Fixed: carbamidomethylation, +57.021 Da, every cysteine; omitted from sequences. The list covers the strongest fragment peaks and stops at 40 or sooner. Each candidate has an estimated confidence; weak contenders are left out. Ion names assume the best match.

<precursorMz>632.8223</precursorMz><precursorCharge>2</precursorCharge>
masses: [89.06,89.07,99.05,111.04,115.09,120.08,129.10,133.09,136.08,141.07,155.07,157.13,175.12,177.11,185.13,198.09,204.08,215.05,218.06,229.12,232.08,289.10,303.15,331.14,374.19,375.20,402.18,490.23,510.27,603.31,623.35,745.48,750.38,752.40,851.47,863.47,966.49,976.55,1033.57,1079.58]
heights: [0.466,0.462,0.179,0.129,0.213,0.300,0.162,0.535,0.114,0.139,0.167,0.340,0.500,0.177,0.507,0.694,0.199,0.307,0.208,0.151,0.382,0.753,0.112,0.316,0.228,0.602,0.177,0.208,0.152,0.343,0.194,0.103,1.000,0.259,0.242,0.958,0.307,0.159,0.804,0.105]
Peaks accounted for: y1+ +R at 175.12; y3+ +AE at 375.20; y4+ +D at 490.23; y5+ +L at 603.31; y6+ +F at 750.38; y7+ +L at 863.47; y8+ +L at 976.55; y9+ +G at 1033.57; b2+ +AC at 232.08; b3+ +G at 289.10; b4+ +L at 402.18; a2+ at 204.08; a4+ at 374.19; int CG at 218.06; int LD at 229.12; int CGL at 331.14; immonium F at 120.08
Best hit: ACGLLFLDAER - 0.99
Modifications: only the fixed ones; Formula: C55H89N15O17S; Theoretical neutral mass: 1263.6282 Da; Precursor mass error: +1.5 ppm; Backbone bonds with an ion: 8 of 10; Protein: Myosin-A (O00934); Residues: 394-404; Protein's organism: Toxoplasma gondii; Observed mass: 1263.630 Da; Order taken from the database: A1-C2, A9-E10

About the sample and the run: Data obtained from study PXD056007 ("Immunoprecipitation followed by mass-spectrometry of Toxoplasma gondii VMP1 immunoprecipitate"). The analysed material came from Toxoplasma gondii RH. Sample details: strain: RH TIR1; material: tachyzoites grown in human foreskin fibroblasts; genotype: VMP1 auxin-inducible degron, HA-tagged; treatment: no auxin (IAA); time: 48 h post-infection; extract: anti-HA immunoprecipitate. The peptides come from proteins digested with trypsin. Precursors were fragmented using HCD; instrument: Q Exactive HF.